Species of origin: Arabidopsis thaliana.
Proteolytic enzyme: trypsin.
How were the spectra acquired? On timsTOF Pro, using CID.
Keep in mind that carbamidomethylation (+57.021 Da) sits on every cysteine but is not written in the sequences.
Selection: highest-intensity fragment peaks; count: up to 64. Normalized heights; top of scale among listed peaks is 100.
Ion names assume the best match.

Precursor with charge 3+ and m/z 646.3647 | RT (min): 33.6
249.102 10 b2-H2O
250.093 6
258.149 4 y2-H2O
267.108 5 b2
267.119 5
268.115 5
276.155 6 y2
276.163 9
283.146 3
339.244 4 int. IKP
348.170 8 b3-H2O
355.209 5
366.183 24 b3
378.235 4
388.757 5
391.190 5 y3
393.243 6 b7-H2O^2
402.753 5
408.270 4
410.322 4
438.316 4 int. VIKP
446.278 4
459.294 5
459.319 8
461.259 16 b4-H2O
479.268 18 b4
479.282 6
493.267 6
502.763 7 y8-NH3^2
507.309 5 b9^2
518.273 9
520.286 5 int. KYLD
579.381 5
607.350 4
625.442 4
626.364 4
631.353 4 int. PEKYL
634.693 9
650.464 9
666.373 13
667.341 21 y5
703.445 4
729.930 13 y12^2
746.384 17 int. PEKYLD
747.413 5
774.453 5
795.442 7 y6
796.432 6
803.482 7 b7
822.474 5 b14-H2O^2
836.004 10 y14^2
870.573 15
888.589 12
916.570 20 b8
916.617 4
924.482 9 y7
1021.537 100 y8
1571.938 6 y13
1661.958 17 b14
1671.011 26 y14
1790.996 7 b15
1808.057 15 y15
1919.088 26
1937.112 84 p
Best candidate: EHVIKPVIPEKYLDEK 99%
PTMs: none
Calculated mass: 1936.0670 Da
Error: +2.7 ppm
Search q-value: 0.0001
Observed mass: 1936.072 Da